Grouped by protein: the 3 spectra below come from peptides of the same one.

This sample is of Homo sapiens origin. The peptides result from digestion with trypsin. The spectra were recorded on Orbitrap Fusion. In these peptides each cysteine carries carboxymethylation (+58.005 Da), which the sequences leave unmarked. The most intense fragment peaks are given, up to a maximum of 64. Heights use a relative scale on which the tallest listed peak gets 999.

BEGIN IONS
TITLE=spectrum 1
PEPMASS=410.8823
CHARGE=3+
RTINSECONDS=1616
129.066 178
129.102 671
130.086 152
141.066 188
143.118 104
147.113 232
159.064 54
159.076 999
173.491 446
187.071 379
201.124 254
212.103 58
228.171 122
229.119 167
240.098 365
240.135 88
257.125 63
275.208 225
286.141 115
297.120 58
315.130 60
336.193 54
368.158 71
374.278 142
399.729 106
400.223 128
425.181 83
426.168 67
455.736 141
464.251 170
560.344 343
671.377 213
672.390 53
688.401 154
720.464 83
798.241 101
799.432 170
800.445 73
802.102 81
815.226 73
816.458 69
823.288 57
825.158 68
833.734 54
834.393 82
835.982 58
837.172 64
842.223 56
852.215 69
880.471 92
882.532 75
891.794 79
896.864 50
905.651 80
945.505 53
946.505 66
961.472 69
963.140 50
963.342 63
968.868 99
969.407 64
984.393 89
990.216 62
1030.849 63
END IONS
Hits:
1. DAVEQQGEVKK: 99%
Fragment assignments: {"y1-H2O+": 129.102, "y1-NH3+": 130.086, "y1+": 147.113, "a2+": 159.076, "b2+": 187.071, "internal VE-CO": 201.124, "internal VK": 228.171, "internal VE": 229.119, "internal QQ": 257.125, "y2+": 275.208, "b3+": 286.141, "internal QGE-H2O": 297.120, "internal QGE": 315.130, "y6-NH3++": 336.193, "y3+": 374.278, "y7-H2O++": 399.729, "y7-NH3++": 400.223, "y8-H2O++": 464.251, "y5+": 560.344, "y6-NH3+": 671.377, "y6+": 688.401, "y7-NH3+": 799.432, "y7+": 816.458, "y8+": 945.505}

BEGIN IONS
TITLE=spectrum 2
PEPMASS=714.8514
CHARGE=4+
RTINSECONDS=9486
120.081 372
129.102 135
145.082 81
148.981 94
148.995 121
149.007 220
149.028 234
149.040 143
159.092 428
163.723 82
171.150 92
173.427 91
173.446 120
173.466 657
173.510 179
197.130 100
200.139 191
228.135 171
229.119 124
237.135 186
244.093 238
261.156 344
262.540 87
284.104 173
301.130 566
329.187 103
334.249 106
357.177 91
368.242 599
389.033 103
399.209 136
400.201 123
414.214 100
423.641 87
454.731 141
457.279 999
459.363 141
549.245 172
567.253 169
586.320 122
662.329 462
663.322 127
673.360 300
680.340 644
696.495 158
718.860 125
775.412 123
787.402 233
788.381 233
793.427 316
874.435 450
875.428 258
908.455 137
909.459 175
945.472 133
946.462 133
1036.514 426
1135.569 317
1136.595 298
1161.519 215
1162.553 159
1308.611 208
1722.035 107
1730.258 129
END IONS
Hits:
1. VHNESILDQVWNIFSEASNSEPVNK: 99%
Fragment assignments: {"F immonium": 120.081, "y1-H2O+": 129.102, "W immonium": 159.092, "internal PV": 197.130, "internal QV-CO": 200.139, "internal QV": 228.135, "internal LD": 229.119, "b2+": 237.135, "internal NE": 244.093, "y2+": 261.156, "internal WN": 301.130, "internal LDQ": 357.177, "internal VWN": 400.201, "internal QVW": 414.214, "b8++": 454.731, "y4+": 457.279, "b5-H2O+": 549.245, "b5+": 567.253, "y5+": 586.320, "b6-H2O+": 662.329, "b6-NH3+": 663.322, "y6+": 673.360, "b6+": 680.340, "b7-H2O+": 775.412, "y7+": 787.402, "b7+": 793.427, "y8+": 874.435, "b8+": 908.455, "y9+": 945.472, "b9+": 1036.514, "b10+": 1135.569, "y11+": 1161.519, "y12+": 1308.611}

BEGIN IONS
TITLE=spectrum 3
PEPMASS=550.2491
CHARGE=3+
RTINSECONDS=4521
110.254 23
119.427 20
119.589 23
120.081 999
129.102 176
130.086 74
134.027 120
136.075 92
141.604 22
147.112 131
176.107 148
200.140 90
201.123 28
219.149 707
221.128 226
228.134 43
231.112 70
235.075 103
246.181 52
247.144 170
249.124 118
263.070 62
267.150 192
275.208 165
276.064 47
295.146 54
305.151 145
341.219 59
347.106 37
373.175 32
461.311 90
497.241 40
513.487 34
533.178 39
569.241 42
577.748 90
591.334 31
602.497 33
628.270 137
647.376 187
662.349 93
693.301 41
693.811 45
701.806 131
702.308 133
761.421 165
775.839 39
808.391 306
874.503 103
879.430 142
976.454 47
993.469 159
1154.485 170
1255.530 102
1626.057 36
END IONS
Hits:
1. VFFTCNACGESVKK: 99%
Fragment assignments: {"F immonium": 120.081, "y1-H2O+": 129.102, "y1-NH3+": 130.086, "y1+": 147.112, "a2+": 219.149, "internal FT-CO": 221.128, "internal FT-H2O": 231.112, "internal TC-CO": 235.075, "b2+": 247.144, "internal FT": 249.124, "internal TC": 263.070, "internal FF-CO": 267.150, "y2+": 275.208, "internal CN": 276.064, "internal FF": 295.146, "internal CNA": 347.106, "internal GESV": 373.175, "y4+": 461.311, "y9++": 497.241, "y10-NH3++": 569.241, "y10++": 577.748, "y11++": 628.270, "y6+": 647.376, "y12-NH3++": 693.301, "y12++": 701.806, "y12++ iso1": 702.308, "y7+": 808.391, "y8+": 879.430, "y9-NH3+": 976.454, "y9+": 993.469, "y10+": 1154.485, "y11+": 1255.530}

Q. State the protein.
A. Cell growth-regulating nucleolar protein (LYAR, Q9NX58).

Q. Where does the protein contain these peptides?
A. VFFTCNACGESVKK (2-15), VHNESILDQVWNIFSEASNSEPVNK (124-148), DAVEQQGEVKK (176-186).

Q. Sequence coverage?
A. 13%, that is 50 of 379 residues.